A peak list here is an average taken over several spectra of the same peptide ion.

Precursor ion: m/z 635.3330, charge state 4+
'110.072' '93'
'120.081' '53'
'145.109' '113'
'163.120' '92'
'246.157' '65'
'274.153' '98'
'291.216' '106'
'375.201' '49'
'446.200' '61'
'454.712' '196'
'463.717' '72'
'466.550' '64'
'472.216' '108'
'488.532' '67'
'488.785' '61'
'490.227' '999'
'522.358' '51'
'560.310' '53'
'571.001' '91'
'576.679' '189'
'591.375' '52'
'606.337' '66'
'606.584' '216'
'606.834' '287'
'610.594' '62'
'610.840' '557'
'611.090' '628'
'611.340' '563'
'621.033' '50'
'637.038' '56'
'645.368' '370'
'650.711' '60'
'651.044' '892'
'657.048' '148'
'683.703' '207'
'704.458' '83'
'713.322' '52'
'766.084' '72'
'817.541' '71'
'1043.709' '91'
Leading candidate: (itraq4)-ETDPGS(ph)PRRC(cam)DIIIISGRK(itraq4)
Conf.: very high
Mods: an iTRAQ 4-plex tag on the N-terminus, phosphorylation on S6, carbamidomethylation on C10 and an iTRAQ 4-plex tag on K19
Intensity explained: 56%
From protein: Vigilin (Hdlbp, Q8VDJ3)
Location: 939-957
Fragment assignments:
145.11 → tag ion
246.16 → a1
274.15 → b1
291.22 → y1
375.20 → b2
472.22 → b3-H2O
490.23 → b3
522.36 → y8 2+
576.68 → y13 3+
591.38 → y4
610.84 → p-H3PO4 4+
611.09 → p-H3PO4 4+ isotope
611.34 → p-H3PO4 4+ 2nd isotope
683.70 → y16 3+
704.46 → y5
713.32 → b6-H3PO4
817.54 → y6
1043.71 → y8

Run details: The sample under study is from Mus musculus. Fragmentation used: HCD.